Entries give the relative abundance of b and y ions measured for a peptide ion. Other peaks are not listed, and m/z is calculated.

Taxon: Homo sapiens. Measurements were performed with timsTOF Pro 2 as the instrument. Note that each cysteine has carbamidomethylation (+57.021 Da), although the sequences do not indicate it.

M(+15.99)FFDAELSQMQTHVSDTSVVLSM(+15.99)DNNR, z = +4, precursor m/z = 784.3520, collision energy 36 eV
752.299 <100> y6
665.267 <68> y5
845.397 <64> y15 2+
518.232 <55> y4
1036.440 <53> b18 2+
433.195 <51> y7 2+
482.729 <49> y8 2+
628.244 <40> b5
757.286 <38> b6
865.383 <38> y7
403.205 <36> y3
1135.509 <36> b20 2+
964.452 <33> y8
942.401 <32> b16 2+
870.370 <29> b7
1085.461 <20> b9
992.924 <18> b17 2+
1254.079 <9> y22 2+
442.180 <7> b3
1085.975 <6> b19 2+

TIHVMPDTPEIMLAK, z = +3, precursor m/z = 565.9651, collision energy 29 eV
679.360 <100> b6
401.231 <94> y7 2+
739.873 <79> b13 2+
352.198 <62> b3
582.307 <61> b5
451.754 <59> y8 2+
451.266 <57> b4
895.434 <56> b8
462.274 <50> y4
801.454 <45> y7
704.401 <25> y6
575.359 <22> y5
794.387 <20> b7
448.221 <12> b8 2+
1017.529 <12> y9

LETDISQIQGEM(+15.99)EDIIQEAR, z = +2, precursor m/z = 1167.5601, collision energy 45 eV
572.293 <100> b5
1028.526 <82> b9
787.383 <70> b7
1490.668 <58> b13
616.341 <55> y5
503.257 <49> y4
973.495 <38> y8
1434.653 <36> y12
1306.594 <34> y11
900.467 <28> b8

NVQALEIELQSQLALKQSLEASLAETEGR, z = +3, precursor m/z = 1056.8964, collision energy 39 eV
851.952 <100> y16 2+
1138.610 <100> b10
1136.611 <98> y21 2+
816.434 <95> y15 2+
591.273 <88> y5
759.892 <84> y14 2+
1080.069 <84> y20 2+
1062.506 <82> y10
1010.552 <81> b9
1478.285 <80> y27 2+
1118.613 <79> b20 2+
662.310 <77> y6
1054.092 <77> b19 2+
1154.131 <77> b21 2+
1254.189 <71> b23 2+
655.341 <70> b6
1322.195 <70> y24 2+
1257.674 <68> y23 2+
342.177 <67> b3
1354.229 <66> b25 2+
954.033 <63> b17 2+
1469.274 <60> b27 2+
1262.622 <59> y12
1175.590 <58> y11
1378.737 <57> y25 2+
933.464 <55> y9
361.183 <54> y3
997.549 <54> b18 2+
526.298 <53> b5
862.427 <52> y8
768.425 <50> b7
1201.132 <49> y22 2+
897.468 <48> b8
1016.039 <43> y19 2+
890.004 <41> b16 2+
413.214 <33> b4
462.231 <33> y4
1289.708 <33> b24 2+
1225.642 <31> b11
775.394 <27> y7
1414.256 <23> y26 2+
1466.785 <21> b13
1650.906 <21> b15

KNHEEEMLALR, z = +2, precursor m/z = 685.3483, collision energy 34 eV
990.492 <100> y8
638.289 <71> b5
1082.494 <55> b9
861.450 <48> y7
767.332 <45> b6
1127.551 <43> y9
1241.594 <41> y10
603.365 <36> y5
732.407 <34> y6
380.204 <33> b3
472.324 <32> y4
509.247 <24> b4
1011.456 <21> b8
898.372 <20> b7

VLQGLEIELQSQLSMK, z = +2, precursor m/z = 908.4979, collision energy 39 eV
693.360 <100> y6
934.503 <94> y8
640.366 <75> b6
511.324 <71> b5
753.451 <69> b7
995.577 <60> b9
341.218 <54> b3
1305.672 <54> y11
398.240 <52> b4
365.185 <50> y3
478.269 <49> y4
1063.545 <46> y9
821.419 <45> y7
1210.668 <45> b11
1123.636 <32> b10
606.328 <29> y5
1176.629 <28> y10
882.493 <26> b8
1418.756 <10> y12
1451.810 <10> b13
1603.836 <10> y14
1338.726 <9> b12
1475.777 <9> y13

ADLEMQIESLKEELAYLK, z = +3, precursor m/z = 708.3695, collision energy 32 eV
847.955 <100> y14 2+
912.477 <87> y15 2+
865.467 <86> y7
782.435 <82> y13 2+
1435.804 <16> y12

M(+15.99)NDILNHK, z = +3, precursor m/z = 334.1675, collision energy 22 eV
739.410 <100> y6
717.324 <80> b6
398.215 <70> y3
377.113 <59> b3
511.299 <38> y4
624.383 <37> y5

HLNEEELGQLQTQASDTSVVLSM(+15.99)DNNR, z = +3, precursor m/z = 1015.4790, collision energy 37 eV
964.452 <100> y8
991.458 <98> b18 2+
1147.058 <93> y21 2+
403.205 <85> y3
752.299 <81> y6
518.232 <80> y4
582.288 <79> b10 2+
646.318 <77> b11 2+
1050.485 <75> b9
1090.527 <73> b20 2+
1090.516 <70> y20 2+
752.321 <65> b6
796.389 <63> b14 2+
1147.069 <63> b21 2+
941.434 <59> y17 2+
1163.569 <57> b10
1366.627 <52> y12
1062.005 <51> y19 2+
665.267 <49> y5
865.405 <33> b7
696.841 <31> b12 2+
1291.628 <28> b11
865.383 <27> y7
762.852 <22> y14 2+
1251.600 <11> y11

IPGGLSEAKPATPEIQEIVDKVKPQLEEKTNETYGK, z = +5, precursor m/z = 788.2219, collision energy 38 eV
725.383 <100> b8
731.401 <53> b15 2+
882.462 <47> y15 2+
832.928 <47> y14 2+
946.510 <41> y16 2+
674.859 <40> b14 2+
1238.650 <40> y21 2+
1198.559 <36> y10
470.740 <35> y8 2+
597.288 <33> y5
1023.541 <33> b20 2+
711.331 <32> y6
561.811 <30> b12 2+
966.028 <30> b19 2+
427.243 <29> b9 2+
1408.240 <27> y24 2+
853.478 <26> b9
438.271 <25> b5
1004.023 <24> y17 2+
1174.621 <24> y20 2+
1311.643 <21> y11
654.346 <20> b7
940.473 <18> y8
268.166 <15> b3
325.187 <13> b4
525.303 <10> b6
812.378 <6> y7
1110.099 <5> y19 2+
1458.764 <5> y25 2+

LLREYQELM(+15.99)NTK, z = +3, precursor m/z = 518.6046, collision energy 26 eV
622.323 <100> y5
466.745 <65> b7 2+
512.319 <57> b4
932.484 <49> b7
664.319 <45> y10 2+
311.665 <44> y5 2+
509.239 <39> y4
751.365 <38> y6
675.382 <36> b5
803.441 <22> b6
720.861 <17> y11 2+